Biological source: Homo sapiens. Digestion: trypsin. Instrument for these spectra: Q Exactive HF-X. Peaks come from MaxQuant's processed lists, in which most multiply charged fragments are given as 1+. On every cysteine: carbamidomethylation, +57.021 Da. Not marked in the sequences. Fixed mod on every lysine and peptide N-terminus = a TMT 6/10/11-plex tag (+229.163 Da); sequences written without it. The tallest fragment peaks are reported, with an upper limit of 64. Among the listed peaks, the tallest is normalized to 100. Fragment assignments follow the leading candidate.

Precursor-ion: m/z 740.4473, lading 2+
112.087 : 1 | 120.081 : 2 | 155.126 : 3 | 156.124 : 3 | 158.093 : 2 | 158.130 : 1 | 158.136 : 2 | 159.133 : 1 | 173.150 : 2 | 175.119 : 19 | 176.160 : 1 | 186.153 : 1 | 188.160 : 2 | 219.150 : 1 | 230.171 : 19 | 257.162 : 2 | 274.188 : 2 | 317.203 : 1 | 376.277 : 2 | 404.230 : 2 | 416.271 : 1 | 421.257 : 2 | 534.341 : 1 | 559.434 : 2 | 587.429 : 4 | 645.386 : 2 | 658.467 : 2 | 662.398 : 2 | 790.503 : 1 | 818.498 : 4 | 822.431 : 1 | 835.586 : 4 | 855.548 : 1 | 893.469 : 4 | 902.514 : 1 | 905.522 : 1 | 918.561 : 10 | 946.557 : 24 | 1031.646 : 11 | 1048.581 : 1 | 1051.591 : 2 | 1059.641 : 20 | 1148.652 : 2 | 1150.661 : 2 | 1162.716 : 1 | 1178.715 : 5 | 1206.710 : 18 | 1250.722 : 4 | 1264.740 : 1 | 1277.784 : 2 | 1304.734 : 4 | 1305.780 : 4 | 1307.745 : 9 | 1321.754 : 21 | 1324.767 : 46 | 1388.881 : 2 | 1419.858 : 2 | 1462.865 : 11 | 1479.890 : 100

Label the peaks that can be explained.
175.119,y1
274.188,y2
421.257,y3
534.341,y4
662.398,y5
822.431,y6
893.469,y7
587.429,b1
658.467,b2
818.498,b3
946.557,b4
1059.641,b5
1206.710,b6
1305.780,b7
158.093,y1-NH3
257.162,y2-NH3
404.230,y3-NH3
559.434,a1
790.503,a3
918.561,a4
1031.646,a5
1178.715,a6
1277.784,a7
1479.890,prec
112.087,Imm-R-NH3
120.081,Imm-F
230.171,intact tag

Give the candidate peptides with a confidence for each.
KACQIFVR (near certain)

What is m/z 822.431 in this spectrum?
m/z 822.431 is labelled y6, which refers to the last 6 residues (CQIFVR), charge 1+.

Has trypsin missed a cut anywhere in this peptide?
Number missed: 1, directly after K1.

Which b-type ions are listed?
b1, b2, b3, b4, b5, b6 and b7.

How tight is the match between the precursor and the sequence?
Expected m/z 740.4471; deviation +0.2 ppm.